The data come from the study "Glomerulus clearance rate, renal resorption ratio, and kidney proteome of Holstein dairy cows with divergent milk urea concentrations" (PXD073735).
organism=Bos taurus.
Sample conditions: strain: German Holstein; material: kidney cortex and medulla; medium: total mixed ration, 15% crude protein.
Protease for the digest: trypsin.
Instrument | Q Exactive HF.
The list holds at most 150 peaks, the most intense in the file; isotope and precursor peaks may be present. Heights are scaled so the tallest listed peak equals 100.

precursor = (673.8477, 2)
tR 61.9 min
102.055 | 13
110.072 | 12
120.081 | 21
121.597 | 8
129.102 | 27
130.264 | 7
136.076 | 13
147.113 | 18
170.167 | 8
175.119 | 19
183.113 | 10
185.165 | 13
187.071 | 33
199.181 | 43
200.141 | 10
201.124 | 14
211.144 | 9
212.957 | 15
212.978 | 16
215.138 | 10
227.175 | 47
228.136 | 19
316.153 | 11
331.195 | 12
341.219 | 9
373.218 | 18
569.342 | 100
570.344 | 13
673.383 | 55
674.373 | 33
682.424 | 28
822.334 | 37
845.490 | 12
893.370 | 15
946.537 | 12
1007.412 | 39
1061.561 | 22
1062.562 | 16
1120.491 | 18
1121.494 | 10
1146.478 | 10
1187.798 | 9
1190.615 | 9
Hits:
#1 DAVDTYIPVPTR [near certain, 99%]
Monoisotopic mass: 1345.6878 Da
Precursor error: -5.1 ppm
Cleavages seen: 8 of 11
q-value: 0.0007
From protein: Elongation factor Tu, mitochondrial (TUFM, P49410)
Protein positions: 241-252
Taxon: Bos taurus
Precursor neutral mass: 1345.681 Da
Order taken from the database: D1-A2, P8-V9, P10-T11
Assignments: 136.076 is imm(Y); 175.119 is y1; 187.071 is b2; 316.153 is internal VDT; 373.218 is y3; 569.342 is y5; 570.344 is y5 M+1; 682.424 is y6; 845.490 is y7; 946.537 is y8; 1061.561 is y9; 1062.562 is y9 M+1